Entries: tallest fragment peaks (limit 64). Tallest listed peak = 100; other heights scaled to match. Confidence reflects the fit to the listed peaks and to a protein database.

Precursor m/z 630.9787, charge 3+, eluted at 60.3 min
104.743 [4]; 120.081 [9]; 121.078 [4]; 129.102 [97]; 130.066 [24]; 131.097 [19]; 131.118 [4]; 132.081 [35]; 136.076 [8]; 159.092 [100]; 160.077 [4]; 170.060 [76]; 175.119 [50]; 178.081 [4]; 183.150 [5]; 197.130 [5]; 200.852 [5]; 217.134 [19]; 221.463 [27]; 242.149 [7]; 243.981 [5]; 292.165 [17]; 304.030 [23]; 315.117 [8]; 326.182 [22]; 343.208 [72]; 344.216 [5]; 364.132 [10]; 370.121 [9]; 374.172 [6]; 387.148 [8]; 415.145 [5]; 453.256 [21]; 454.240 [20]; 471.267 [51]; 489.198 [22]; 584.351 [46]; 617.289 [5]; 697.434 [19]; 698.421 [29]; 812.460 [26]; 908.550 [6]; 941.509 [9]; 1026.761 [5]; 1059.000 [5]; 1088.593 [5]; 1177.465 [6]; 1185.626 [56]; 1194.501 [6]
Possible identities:
- WC[+125.0477]YKPFEDLIQPAR - firm, 99%
Precursor mass error: +0.4 ppm
Cleavages seen: 9 of 13
From protein: Dipeptide-binding protein (dppA, P23847)
Residues: 462-475
Organism: Escherichia coli
Residues the ladder does not order: W1-C2, Y3-K4, P5-F6, P12-A13
Fragment matches: 120.081 imm F; 136.076 imm Y; 159.092 imm W; 175.119 y_1; 242.149 int(IQ); 292.165 int(YK); 326.182 y_3-NH3; 343.208 y_3; 374.172 int(PFE); 387.148 a_2; 415.145 b_2; 453.256 y_4-H2O; 454.240 y_4-NH3; 471.267 y_4; 489.198 int(PFED); 584.351 y_5; 697.434 y_6; 812.460 y_7; 941.509 y_8; 1177.465 b_8-NH3; 1185.626 y_10; 1194.501 b_8

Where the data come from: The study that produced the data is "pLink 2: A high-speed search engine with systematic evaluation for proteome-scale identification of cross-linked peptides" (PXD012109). Species: Escherichia coli. Recorded for this sample: material: periplasmic proteins; medium: M9 medium; mixed: unlabeled and 15N-labeled cells; fraction: 7. The protease used was trypsin. Spectra from Q Exactive, fragmentation method HCD.